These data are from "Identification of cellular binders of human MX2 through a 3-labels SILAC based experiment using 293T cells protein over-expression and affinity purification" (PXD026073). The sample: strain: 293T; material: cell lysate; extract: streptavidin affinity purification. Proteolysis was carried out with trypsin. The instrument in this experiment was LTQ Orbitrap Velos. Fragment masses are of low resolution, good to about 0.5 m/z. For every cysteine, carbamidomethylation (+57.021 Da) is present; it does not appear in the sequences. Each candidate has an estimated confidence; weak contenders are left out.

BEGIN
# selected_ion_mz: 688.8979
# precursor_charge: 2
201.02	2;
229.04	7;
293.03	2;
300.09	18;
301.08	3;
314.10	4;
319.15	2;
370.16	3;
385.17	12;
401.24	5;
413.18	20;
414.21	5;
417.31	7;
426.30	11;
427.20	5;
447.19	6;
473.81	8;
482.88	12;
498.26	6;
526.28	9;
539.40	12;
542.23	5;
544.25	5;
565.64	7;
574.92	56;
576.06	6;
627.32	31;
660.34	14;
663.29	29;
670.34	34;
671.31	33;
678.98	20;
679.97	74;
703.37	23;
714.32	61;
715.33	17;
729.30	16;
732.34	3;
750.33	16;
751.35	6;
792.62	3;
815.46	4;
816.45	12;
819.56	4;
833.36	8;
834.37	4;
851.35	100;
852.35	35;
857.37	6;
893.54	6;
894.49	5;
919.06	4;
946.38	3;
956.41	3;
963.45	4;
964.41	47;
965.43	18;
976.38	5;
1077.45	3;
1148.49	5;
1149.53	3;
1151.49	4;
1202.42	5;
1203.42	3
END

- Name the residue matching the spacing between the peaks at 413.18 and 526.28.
  Subtraction gives 113.10, which matches the residue mass of leucine or isoleucine (L/I) (113.08).

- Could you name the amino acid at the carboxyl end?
  Arginine [R].

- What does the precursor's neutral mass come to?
  1375.781 Da, obtained as 2 × (m/z − 1.00728).

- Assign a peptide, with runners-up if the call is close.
  * VEAIIHSPELIR (very strong, 99%)

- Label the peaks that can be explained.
  * 851.35 = y_7
* 679.97 = prec-H2O++
* 714.32 = y_6
* 574.92 = y_10++
* 964.41 = y_8
* 852.35 = y_7 isotope
* 627.32 = y_5
* 663.29 = b_6
* 413.18 = b_4
* 965.43 = y_8 isotope
* 300.09 = b_3
* 715.33 = y_6 isotope
* 750.33 = b_7
* 482.88 = y_8++
* 539.40 = y_9++
* 385.17 = a_4
* 426.30 = y_7++
* 526.28 = b_5
* 833.36 = y_7-H2O
* 229.04 = b_2
* 751.35 = b_7 isotope
* 498.26 = a_5
* 976.38 = b_9
* 401.24 = y_3
* 414.21 = b_4 isotope
* 946.38 = y_8-H2O
* 732.34 = b_7-H2O
* 201.02 = a_2

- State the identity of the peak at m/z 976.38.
  The ion at m/z 976.38 is b_9, corresponding to the first 9 residues (VEAIIHSPE), charge 1+.